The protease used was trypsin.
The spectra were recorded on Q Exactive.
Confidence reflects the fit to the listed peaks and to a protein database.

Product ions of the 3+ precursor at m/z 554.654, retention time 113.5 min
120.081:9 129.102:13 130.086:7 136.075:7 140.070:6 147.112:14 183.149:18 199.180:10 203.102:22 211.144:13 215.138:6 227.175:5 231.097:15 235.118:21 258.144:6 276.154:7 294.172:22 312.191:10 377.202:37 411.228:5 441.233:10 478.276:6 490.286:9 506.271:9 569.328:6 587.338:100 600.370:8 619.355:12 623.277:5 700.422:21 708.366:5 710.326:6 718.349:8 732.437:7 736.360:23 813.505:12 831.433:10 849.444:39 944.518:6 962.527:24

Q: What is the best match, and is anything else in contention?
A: TEPHTGLLLLPITEK
Confidence in the match: 99%

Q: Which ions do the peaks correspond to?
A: 147.112 y1+; 276.154 y2+; 377.202 y3+; 490.286 y4+; 587.338 y5+; 294.172 y5++; 700.422 y6+; 813.505 y7+; 231.097 b2+; 623.277 b6+; 736.360 b7+; 849.444 b8+; 962.527 b9+; 129.102 y1-H2O+; 130.086 y1-NH3+; 258.144 y2-H2O+; 569.328 y5-H2O+; 718.349 b7-H2O+; 831.433 b8-H2O+; 944.518 b9-H2O+; 203.102 a2+; 708.366 a7+; 183.149 int(LP-CO); 199.180 int(LL-CO); 211.144 int(LP); 215.138 int(IT); 227.175 int(LL); 235.118 int(PH); 312.191 int(PIT); 441.233 int(PITE); 506.271 int(PHTGL); 619.355 int(PHTGLL)

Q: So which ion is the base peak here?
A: m/z 587.338 corresponds to y5+, i.e. the last 5 residues (PITEK), charge 1+.

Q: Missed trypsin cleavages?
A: Missed cleavages: none.

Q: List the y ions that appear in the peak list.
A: y1, y2, y3, y4, y5, y6 and y7.

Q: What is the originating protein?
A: Desmoplakin b (LOC115591463, A0A671W225), residues 2165 to 2179.